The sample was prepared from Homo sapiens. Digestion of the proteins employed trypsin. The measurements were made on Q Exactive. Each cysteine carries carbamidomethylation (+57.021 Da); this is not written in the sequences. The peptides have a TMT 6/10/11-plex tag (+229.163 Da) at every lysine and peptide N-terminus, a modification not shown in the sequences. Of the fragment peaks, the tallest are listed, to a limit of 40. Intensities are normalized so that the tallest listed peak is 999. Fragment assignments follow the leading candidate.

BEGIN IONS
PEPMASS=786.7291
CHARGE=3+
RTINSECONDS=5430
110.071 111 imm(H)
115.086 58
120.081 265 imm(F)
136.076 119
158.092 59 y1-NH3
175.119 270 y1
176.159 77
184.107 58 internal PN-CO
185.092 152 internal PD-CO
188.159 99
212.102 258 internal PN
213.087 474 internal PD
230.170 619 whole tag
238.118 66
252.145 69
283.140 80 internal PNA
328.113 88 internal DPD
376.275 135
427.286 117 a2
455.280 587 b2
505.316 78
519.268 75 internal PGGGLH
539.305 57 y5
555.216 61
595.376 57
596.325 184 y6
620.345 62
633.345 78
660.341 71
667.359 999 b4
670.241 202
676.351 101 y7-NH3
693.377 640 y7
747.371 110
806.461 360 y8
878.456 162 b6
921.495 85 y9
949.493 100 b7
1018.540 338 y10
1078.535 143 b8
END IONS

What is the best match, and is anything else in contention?
PQPDPNAEFDPDLPGGGLHR, probability 99%

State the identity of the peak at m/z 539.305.
The peak at m/z 539.305 is assigned to y5, which represents the last 5 residues (GGLHR), charge 1+.